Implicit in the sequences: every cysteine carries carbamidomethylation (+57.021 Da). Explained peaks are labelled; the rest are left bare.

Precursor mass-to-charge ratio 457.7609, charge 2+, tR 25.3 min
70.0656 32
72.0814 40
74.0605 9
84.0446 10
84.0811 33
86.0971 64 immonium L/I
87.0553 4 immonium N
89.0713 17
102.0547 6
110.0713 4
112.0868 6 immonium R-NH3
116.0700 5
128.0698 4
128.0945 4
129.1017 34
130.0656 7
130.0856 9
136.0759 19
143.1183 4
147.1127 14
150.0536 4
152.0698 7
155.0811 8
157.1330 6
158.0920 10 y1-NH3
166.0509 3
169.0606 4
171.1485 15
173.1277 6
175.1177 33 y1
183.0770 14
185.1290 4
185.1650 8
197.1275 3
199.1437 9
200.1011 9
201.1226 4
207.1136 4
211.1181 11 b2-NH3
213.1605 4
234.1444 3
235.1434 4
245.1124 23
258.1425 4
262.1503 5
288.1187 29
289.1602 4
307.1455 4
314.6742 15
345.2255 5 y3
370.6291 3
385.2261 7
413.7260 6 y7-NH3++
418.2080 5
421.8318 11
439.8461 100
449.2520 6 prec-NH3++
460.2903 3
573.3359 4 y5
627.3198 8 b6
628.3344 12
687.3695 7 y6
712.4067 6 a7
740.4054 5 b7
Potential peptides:
1. ARNDIGLR (prob. 95%)
Calculated mass: 913.5094 Da
Mass error: -2.3 ppm
Protein's organism: Saccharomyces cerevisiae
Observed mass: 913.507 Da

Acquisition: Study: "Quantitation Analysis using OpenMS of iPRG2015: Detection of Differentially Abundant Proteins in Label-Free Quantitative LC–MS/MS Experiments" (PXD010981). Organism of origin: Saccharomyces cerevisiae. Sample details: strain: S288c (ATCC 204508); material: tryptic digest of whole cells with spiked-in protein digests; spike-in mixture: sample 1. Proteolytic enzyme: trypsin. Mass spectrometer: Q Exactive. Fragmentation method: HCD.